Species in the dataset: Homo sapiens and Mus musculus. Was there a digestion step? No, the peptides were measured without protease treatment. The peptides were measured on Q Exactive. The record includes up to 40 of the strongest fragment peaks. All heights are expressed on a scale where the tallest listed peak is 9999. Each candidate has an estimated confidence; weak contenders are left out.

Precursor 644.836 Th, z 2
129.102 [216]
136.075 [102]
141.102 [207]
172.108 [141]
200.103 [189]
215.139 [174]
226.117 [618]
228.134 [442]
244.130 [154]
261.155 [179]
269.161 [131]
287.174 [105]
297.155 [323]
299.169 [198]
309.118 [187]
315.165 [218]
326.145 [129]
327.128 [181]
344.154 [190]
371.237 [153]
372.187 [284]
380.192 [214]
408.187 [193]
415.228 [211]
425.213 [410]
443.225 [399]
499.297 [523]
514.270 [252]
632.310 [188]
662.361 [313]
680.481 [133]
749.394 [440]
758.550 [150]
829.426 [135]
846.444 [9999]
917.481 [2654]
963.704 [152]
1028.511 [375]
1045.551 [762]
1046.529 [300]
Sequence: GSVQAPSYGARPV
Confidence: confident, 99%
Not ruled out: none found
Elemental formula: C56H89N17O18
Explained intensity: 88%
Backbone bonds with an ion: 8 of 12
Protein: Keratin, type I cytoskeletal 18 (KRT18, P05783)
Protein positions: 17-29
Species: Homo sapiens
Neutral mass: 1287.657 Da
Assigned peaks:
215.14: y2
371.24: y3
499.30: y5
662.36: y6
749.39: y7
846.44: y8
917.48: y9
1045.55: y10
244.13: b3
372.19: b4
443.23: b5
829.43: y8-NH3
1028.51: y10-NH3
514.27: y10-H2O(2+)
226.12: b3-H2O
425.21: b5-H2O
415.23: a5
172.11: int(QA-CO)
200.10: int(QA)
228.13: int(VQ)
297.16: int(QAP)
299.17: int(VQA)
315.17: int(SVQ)
632.31: int(PSYGAR)
136.08: immonium Y